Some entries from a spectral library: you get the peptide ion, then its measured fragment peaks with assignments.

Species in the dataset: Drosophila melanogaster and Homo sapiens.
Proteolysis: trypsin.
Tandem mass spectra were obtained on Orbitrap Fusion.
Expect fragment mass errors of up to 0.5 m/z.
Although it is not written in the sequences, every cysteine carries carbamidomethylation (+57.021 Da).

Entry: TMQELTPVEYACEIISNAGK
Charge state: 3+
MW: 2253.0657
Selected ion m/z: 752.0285
 mass/charge    Abund [%]          Ion
      133.04           16
      136.06          100       imm. Y
      157.05           17
      169.11           22
      197.09           19
      204.13           28           y2
      205.13           29
      235.10           18
      258.06           17       y3-NH3
      275.16           20           y3
      290.10           22
      326.14           38
      361.13           21           b3
      389.13           39           y4
      427.21           24
      474.17           16
      476.17           89           y5
      477.16           20      y5 iso1
      490.16           20           b4
      496.32           17         y9²⁺
      538.19           22
      589.26           78           y6
      590.22           23      y6 iso1
      603.18           20           b5
      668.28           18
      686.26           27       b6-H2O
      687.19           14
      702.28           46           y7
      703.22           20      y7 iso1
      704.21           43           b6
      775.91           19        y14²⁺
      831.29           38           y8
      832.30           22      y8 iso1
      991.39           63           y9
      992.36           31      y9 iso1
     1001.36           15
     1002.44           15    y18-H2O²⁺
     1029.38           25           b9
     1062.37           31          y10
     1063.35           21     y10 iso1
$$$$
Conf.: high, 99%

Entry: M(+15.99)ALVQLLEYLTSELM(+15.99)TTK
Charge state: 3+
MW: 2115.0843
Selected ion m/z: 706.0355
 mass/charge    Abund [%]          Ion
      120.04           26           a1
      136.03          100       imm. Y
      147.02           20           y1
      161.19           16
      187.13           15
      214.08           17
      215.13           23
      219.05           16           b2
      233.19           22
      261.05           28
      283.04           18
      287.99           19
      332.15           24           b3
      349.15           19           y3
      431.25           16           b4
      432.10           18
      439.03           17
      442.27           15
      447.99           15
      496.09           19           y4
      578.20           18
      589.20           19
      614.38           20
      641.78           20
      672.16           31           b6
      674.16           18
      738.18           15           y6
      739.25           23
      785.45           18           b7
      787.87           16
      805.30           23
      825.31           45           y7
      826.26           26      y7 iso1
      862.29           42
      880.02           21
      892.06           22
      914.43           29           b8
      916.25           24
      926.33           66           y8
      927.23           24      y8 iso1
$$$$
Conf.: high, 99%

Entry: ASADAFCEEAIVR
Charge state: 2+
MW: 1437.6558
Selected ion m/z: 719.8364
 mass/charge    Abund [%]          Ion
      120.05           94       imm. F
      129.13           94
      130.07           37
      136.00           58
      147.10           54
      157.02           49       y1-H2O
      159.08           59           b2
      175.12           71           y1
      183.13           48
      185.14           51
      187.09           58
      201.13           52
      229.10           55
      230.08           43
      244.11           46
      249.11           34
      327.08           35       b4-H2O
      342.07           36
      343.07           34
      345.17           59           b4
      357.17           41
      387.19           34           y3
      415.08           38
      508.26           59
      716.26           45           y6
      726.25           42
      737.16           53
      776.90           53
      777.65           34
      876.30          100           y7
      877.28           41      y7 iso1
      952.30           65
      978.84           41
      983.39           47
     1011.31           49
     1023.34           74           y8
     1024.31           40      y8 iso1
     1067.32           44
     1094.40           48           y9
     1211.36           38
$$$$
Conf.: high, 99%